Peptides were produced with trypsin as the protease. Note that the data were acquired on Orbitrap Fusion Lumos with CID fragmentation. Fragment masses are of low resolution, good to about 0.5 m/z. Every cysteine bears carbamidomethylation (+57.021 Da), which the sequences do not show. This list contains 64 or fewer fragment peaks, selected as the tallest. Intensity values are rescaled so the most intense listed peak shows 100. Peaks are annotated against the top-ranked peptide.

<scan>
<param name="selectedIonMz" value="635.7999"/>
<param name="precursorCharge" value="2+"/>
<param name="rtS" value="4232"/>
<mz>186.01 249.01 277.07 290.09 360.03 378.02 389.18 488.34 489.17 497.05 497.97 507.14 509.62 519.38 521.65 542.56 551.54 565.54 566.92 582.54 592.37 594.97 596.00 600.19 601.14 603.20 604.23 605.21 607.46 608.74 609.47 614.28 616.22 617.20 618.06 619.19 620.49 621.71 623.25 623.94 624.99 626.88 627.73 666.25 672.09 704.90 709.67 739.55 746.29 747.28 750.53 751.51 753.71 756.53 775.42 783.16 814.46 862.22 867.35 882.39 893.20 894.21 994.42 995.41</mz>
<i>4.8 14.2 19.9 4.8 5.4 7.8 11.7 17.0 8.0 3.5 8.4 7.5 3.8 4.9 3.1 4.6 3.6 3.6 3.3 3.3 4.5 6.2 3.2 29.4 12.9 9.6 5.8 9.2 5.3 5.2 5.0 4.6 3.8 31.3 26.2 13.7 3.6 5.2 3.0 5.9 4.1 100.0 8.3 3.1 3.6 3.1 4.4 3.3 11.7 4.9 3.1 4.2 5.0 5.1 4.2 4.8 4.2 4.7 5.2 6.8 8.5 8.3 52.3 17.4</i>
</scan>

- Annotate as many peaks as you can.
  290.09 -> y2 | 389.18 -> y3 | 488.34 -> y4 | 617.20 -> y5 | 746.29 -> y6 | 893.20 -> y7 | 994.42 -> y8 | 497.97 -> y8^2+ | 277.07 -> b2 | 378.02 -> b3 | 783.16 -> b6 | 882.39 -> b7 | 600.19 -> y5-NH3 | 360.03 -> b3-H2O | 507.14 -> b4-H2O | 249.01 -> a2 | 626.88 -> parent-H2O^2+ | 601.14 -> y5-NH3 isotope | 747.28 -> y6 isotope | 995.41 -> y8 isotope

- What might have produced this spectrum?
  FETFEEVVDR (confidence 99%)

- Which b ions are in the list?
  b2, b3, b6 and b7.